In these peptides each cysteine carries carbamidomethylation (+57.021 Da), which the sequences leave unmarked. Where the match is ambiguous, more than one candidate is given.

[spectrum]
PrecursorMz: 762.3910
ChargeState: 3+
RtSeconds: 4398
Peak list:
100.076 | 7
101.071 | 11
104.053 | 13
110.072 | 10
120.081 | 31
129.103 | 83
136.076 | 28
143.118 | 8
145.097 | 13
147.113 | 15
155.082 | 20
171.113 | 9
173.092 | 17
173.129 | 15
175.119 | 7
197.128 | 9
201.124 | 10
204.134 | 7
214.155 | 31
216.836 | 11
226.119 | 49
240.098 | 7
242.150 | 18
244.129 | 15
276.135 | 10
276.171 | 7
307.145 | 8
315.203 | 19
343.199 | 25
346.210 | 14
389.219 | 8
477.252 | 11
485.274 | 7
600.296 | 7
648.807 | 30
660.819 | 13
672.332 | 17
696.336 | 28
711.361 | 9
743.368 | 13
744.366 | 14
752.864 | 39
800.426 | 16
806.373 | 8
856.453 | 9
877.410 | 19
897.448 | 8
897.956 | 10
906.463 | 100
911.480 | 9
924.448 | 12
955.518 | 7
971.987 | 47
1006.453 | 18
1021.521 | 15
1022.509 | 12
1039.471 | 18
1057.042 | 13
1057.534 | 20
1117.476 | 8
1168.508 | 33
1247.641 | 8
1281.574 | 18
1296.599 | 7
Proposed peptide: ATAVMPDGQFKDISLSEYKGK
Confidence: highly likely
Modified residues: none | Formula: C101H161N25O33S | Calculated monoisotopic mass: 2284.1409 Da | Bonds covered: 9 of 20 | From protein: Peroxiredoxin-1 (Prdx1, P35700) | Protein positions: 17-37 | Protein's organism: Mus musculus | Order not shown by the fragments: A1-T2, P6-D7, G8-I13, S14-L15, S16-K19
Ions assigned: 101.071 imm. Q, 104.053 imm. M, 120.081 imm. F, 129.103 y1-H2O, 136.076 imm. Y, 143.118 internal-AV-CO, 145.097 a2, 147.113 y1, 155.082 b2-H2O, 171.113 internal-AV, 173.092 b2, 173.129 internal-IS-CO, 201.124 internal-IS, 204.134 y2, 226.119 b3-H2O, 244.129 b3, 276.135 internal-QF, 276.171 internal-FK, 315.203 y3-NH3, 343.199 b4, 711.361 y6, 800.426 y14++, 897.448 y16-H2O++, 897.956 y16-NH3++, 906.463 y16++, 911.480 y8, 971.987 y17++, 1021.521 y18++, 1057.042 y19++

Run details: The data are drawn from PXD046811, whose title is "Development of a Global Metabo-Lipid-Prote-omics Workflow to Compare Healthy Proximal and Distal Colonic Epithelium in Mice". The analysed material came from Mus musculus. Sample details: genotype: wild type; health: healthy. Digestion was done with trypsin. Fragment spectra were generated by HCD and measured on Q Exactive HF-X.